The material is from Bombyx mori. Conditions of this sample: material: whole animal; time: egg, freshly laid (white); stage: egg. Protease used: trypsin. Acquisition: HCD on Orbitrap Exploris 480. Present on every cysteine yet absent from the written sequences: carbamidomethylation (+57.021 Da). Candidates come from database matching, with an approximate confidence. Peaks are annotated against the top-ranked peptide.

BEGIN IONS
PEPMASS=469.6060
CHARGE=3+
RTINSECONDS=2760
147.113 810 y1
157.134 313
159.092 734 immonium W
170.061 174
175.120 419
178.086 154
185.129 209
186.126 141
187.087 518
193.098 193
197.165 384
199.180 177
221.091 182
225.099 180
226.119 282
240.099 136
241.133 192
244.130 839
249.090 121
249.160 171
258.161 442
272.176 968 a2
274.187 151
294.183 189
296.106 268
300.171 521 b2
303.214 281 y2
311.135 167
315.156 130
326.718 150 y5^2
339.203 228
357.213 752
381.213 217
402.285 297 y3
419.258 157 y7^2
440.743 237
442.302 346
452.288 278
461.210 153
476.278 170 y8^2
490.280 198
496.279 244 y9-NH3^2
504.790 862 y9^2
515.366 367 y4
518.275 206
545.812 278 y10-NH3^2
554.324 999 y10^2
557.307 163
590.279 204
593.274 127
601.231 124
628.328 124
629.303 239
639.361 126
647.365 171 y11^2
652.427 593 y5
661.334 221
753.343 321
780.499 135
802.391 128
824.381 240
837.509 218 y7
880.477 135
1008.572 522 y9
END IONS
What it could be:
- LWVGNGQHIVRK - 0.99
Modifications: none | Formula: C64H103N21O15 | Precursor mass error: +1.4 ppm | Share of listed intensity explained: 43% | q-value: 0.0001 | Observed mass: 1405.796 Da